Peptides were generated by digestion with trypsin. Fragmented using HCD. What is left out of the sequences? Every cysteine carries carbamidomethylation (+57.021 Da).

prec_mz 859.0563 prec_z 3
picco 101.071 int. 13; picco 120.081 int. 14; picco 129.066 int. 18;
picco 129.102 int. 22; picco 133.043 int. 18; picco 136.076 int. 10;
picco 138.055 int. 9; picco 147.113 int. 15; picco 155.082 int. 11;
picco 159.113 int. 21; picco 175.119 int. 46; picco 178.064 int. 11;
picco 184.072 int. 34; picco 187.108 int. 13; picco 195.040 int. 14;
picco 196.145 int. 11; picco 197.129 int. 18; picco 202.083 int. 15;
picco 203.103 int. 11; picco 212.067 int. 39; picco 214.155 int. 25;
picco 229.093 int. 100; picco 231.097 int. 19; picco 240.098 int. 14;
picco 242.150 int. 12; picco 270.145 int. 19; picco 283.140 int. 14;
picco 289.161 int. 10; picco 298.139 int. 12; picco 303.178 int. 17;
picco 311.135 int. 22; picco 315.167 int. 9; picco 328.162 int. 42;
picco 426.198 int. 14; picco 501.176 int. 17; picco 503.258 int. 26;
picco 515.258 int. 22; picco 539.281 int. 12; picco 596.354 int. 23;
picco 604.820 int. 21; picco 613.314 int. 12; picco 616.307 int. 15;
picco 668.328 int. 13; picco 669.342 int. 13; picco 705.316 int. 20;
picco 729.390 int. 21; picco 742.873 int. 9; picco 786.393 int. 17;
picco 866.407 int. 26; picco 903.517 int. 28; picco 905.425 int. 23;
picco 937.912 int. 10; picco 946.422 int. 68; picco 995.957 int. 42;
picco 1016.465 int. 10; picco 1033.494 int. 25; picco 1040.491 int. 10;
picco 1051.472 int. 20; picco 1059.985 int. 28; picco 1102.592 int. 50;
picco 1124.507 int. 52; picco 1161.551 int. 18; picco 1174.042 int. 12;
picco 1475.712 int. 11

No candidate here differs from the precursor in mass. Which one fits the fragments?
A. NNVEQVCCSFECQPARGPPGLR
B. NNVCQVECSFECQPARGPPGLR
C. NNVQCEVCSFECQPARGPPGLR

NNVEQVCCSFECQPARGPPGLR, candidate A. Matching the b and y ions to the spectrum gives 14 for A, 11 for B and 11 for C.

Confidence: 0.99
What each peak is:
101.07  Imm-Q
120.08  Imm-F
133.04  Imm-C(cam)
155.08  internal GP
175.12  y1
212.07  b2-NH3
229.09  b2
311.14  b3-NH3
328.16  b3
596.35  y6
604.82  y11(2+)
669.34  y12(2+)
742.87  y13(2+)
786.39  y14(2+)
866.41  y15(2+)
903.52  y9-NH3
937.91  y16-NH3(2+)
946.42  y16(2+)
995.96  y17(2+)
1051.47  y18-NH3(2+)
1059.99  y18(2+)
1124.51  y19(2+)
1174.04  y20(2+)